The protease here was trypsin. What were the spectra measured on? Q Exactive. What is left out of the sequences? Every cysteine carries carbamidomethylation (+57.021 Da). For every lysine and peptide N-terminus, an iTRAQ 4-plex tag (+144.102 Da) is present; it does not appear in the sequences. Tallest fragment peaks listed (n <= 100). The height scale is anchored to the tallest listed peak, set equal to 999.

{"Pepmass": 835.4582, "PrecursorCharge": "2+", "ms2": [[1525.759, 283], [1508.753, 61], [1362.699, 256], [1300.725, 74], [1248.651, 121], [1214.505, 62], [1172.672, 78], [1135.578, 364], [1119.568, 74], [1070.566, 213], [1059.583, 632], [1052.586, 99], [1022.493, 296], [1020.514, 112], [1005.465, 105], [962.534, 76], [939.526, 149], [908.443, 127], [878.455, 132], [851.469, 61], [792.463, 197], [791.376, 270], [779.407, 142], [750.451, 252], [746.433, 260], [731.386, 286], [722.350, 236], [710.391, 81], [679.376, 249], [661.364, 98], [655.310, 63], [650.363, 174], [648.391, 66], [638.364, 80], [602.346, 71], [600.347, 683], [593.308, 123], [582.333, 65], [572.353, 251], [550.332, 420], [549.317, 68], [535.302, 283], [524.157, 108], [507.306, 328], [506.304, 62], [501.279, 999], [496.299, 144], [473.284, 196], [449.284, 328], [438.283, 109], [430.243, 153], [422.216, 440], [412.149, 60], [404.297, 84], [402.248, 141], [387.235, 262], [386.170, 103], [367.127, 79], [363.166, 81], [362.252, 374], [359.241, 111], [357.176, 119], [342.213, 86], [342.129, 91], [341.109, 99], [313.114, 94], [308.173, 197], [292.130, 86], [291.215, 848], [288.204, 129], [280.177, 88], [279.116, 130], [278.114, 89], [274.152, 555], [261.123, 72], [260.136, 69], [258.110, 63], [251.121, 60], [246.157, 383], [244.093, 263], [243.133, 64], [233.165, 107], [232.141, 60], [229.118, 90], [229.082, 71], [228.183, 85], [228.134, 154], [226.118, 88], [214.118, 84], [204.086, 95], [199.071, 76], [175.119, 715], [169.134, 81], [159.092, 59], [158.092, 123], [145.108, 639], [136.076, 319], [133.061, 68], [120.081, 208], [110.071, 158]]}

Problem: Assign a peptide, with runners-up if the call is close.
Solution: ELNVMFIETSAK
Confidence: high, 99%

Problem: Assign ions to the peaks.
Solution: 291.215 (y1), 362.252 (y2), 449.284 (y3), 550.332 (y4), 679.376 (y5), 792.463 (y6), 939.526 (y7), 1070.566 (y8), 274.152 (b1), 387.235 (b2), 501.279 (b3), 600.347 (b4), 731.386 (b5), 878.455 (b6), 661.364 (y5-H2O), 582.333 (b4-H2O), 246.157 (a1), 359.241 (a2), 473.284 (a3), 572.353 (a4), 120.081 (imm. F), 145.108 (whole tag)

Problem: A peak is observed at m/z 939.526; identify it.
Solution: The peak at m/z 939.526 is assigned to y7, which represents the last 7 residues (FIETSAK), charge 1+.

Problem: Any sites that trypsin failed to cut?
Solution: None present.

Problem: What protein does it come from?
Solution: Ras-related protein Rab-6A (Rab6a, P35279), residues 147 to 158.